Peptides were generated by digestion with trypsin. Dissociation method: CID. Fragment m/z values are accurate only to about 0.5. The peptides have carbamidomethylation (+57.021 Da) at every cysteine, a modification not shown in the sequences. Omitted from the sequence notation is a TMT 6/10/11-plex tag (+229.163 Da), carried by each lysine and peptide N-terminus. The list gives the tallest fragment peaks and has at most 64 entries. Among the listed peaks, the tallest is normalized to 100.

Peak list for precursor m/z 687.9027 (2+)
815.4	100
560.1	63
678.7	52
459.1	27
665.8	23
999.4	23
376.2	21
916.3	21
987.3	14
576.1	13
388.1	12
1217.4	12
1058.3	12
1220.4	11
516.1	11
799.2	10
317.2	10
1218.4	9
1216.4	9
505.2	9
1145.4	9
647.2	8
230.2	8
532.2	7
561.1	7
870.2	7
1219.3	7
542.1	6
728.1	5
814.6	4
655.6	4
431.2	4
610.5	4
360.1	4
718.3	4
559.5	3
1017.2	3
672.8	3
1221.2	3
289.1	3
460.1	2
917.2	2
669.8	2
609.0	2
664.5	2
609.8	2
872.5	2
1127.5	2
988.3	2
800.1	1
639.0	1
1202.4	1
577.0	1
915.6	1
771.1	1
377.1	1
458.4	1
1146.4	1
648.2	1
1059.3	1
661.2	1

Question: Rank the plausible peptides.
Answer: SAATPAAAEK
Confidence: 99%
Other contenders: n/a

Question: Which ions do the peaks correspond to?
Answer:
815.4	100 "y6+"
560.1	63 "b4+"
678.7	52 "p-H2O++"
459.1	27 "b3+"
665.8	23 "unassigned"
999.4	23 "b9+"
376.2	21 "y1+"
916.3	21 "y7+"
987.3	14 "y8+"
576.1	13 "y3+"
388.1	12 "b2+"
1217.4	12 "unassigned"
1058.3	12 "y9+"
1220.4	11 "unassigned"
516.1	11 "unassigned"
799.2	10 "b7+"
317.2	10 "b1+"
1218.4	9 "unassigned"
1216.4	9 "unassigned"
505.2	9 "y2+"
1145.4	9 "unassigned"
647.2	8 "y4+"
230.2	8 "unassigned"
532.2	7 "a4+"
561.1	7 "b4+ iso1"
870.2	7 "b8+"
1219.3	7 "unassigned"
542.1	6 "b4-H2O+"
728.1	5 "b6+"
814.6	4 "unassigned"
655.6	4 "unassigned"
431.2	4 "a3+"
610.5	4 "unassigned"
360.1	4 "a2+"
718.3	4 "y5+"
559.5	3 "unassigned"
1017.2	3 "unassigned"
672.8	3 "unassigned"
1221.2	3 "unassigned"
289.1	3 "a1+"
460.1	2 "b3+ iso1"
917.2	2 "y7+ iso1"
669.8	2 "unassigned"
609.0	2 "unassigned"
664.5	2 "unassigned"
609.8	2 "unassigned"
872.5	2 "unassigned"
1127.5	2 "unassigned"
988.3	2 "y8+ iso1"
800.1	1 "b7+ iso1"
639.0	1 "unassigned"
1202.4	1 "unassigned"
577.0	1 "y3+ iso1"
915.6	1 "unassigned"
771.1	1 "unassigned"
377.1	1 "y1+ iso1"
458.4	1 "unassigned"
1146.4	1 "unassigned"
648.2	1 "y4+ iso1"
1059.3	1 "y9+ iso1"
661.2	1 "unassigned"

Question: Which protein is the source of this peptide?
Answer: Myristoylated alanine-rich C-kinase substrate (Marcks, P26645), residues 76 to 85.

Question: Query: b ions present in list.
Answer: b1, b2, b3, b4, b6, b7, b8 and b9.

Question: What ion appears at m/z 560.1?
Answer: The signal at m/z 560.1 is annotated b4+: the first 4 residues (SAAT), charge 1+.

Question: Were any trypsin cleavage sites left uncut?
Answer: It has none.